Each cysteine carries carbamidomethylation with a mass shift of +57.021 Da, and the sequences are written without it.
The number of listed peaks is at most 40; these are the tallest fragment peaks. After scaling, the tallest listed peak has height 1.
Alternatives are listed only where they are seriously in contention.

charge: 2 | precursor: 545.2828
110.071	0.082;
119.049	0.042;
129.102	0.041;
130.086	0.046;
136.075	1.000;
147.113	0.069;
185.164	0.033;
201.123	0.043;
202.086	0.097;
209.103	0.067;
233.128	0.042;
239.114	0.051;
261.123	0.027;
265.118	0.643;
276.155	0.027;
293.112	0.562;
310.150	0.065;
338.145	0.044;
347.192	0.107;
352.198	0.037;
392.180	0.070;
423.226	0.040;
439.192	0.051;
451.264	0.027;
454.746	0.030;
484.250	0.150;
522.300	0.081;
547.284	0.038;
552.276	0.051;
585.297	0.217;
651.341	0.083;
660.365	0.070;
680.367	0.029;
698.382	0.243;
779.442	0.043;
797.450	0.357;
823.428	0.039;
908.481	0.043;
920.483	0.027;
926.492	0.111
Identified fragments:
110.071,Imm-H
129.102,y(1)-H2O+
130.086,y(1)-NH3+
136.075,Imm-Y
147.113,y(1)+
209.103,internal-HA
239.114,internal-TH
265.118,a(2)+
276.155,y(2)+
293.112,b(2)+
310.150,internal-THA
338.145,internal-HAE
347.192,y(3)+
352.198,internal-LTH
392.180,b(3)+
439.192,internal-THAE
451.264,internal-VLTH
454.746,y(8)-H2O++
484.250,y(4)+
585.297,y(5)+
680.367,y(6)-H2O+
698.382,y(6)+
779.442,y(7)-H2O+
797.450,y(7)+
908.481,y(8)-H2O+
926.492,y(8)+
Best match: YEVLTHAEK (prob. 99%)
Modified residues: none
Formula: C49H76N12O16
Calculated mass: 1088.5502 Da
Precursor mass error: +0.8 ppm
Precursor neutral mass: 1088.551 Da
Order not shown by the fragments: none

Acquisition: Protein digestion was performed with trypsin. Mass spectrometer Q Exactive, fragmentation HCD.